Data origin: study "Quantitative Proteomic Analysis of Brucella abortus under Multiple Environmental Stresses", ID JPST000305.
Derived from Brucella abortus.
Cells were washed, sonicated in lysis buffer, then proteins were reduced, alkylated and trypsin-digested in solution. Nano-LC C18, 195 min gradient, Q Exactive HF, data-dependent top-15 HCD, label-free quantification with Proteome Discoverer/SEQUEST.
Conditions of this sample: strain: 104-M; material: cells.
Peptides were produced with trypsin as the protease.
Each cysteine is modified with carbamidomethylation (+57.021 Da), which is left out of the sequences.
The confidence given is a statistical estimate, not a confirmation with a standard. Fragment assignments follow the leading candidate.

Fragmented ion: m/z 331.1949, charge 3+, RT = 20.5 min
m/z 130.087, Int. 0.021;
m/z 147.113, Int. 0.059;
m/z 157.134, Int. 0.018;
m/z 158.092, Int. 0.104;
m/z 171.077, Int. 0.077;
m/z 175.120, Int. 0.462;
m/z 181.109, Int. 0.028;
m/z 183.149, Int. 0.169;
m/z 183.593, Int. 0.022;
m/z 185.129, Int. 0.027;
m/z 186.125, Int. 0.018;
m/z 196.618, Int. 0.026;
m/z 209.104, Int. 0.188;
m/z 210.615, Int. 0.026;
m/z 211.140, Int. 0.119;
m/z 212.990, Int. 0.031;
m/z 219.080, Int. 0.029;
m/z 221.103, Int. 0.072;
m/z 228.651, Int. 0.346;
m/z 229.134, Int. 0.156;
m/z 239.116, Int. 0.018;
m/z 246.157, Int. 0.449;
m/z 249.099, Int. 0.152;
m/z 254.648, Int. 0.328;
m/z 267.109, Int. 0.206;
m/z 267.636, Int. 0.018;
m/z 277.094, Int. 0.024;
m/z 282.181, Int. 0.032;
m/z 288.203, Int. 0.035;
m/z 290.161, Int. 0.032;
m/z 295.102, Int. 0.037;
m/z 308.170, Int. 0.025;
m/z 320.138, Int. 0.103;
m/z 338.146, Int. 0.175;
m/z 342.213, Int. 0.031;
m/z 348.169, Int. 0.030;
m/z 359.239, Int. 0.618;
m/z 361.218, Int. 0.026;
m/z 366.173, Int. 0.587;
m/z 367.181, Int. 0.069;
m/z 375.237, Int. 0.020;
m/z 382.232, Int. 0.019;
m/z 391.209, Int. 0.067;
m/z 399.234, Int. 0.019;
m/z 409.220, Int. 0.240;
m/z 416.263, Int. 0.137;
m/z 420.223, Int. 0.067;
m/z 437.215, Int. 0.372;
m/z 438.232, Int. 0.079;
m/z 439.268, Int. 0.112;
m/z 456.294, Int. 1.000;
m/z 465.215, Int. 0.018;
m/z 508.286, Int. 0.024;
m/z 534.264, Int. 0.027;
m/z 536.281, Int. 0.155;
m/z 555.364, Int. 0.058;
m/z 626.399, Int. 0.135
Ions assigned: int. LA-CO (157.134), y1-NH3+ (158.092), y1+ (175.120), int. HA-CO (181.109), b3++ (183.593), int. LA (185.129), int. HA (209.104), y4++ (228.651), int. EH-CO (239.116), y2+ (246.157), int. EH-H2O (249.099), int. EH (267.109), int. PLA (282.181), b6-H2O++ (308.170), int. EHA-H2O (320.138), int. EHA (338.146), y3-NH3+ (342.213), b3-H2O+ (348.169), y3+ (359.239), b3+ (366.173), y7++ (382.232), a4+ (409.220), b4+ (437.215), y4-NH3+ (439.268), y4+ (456.294), a5+ (508.286), b5+ (536.281), y5+ (555.364), y6+ (626.399)
Suggested sequence: VEHAVPLAR (prob. 0.99)
Mods: none
Precursor mass error: +1.8 ppm
Share of listed intensity explained: 76%
Bond coverage: 7 of 8
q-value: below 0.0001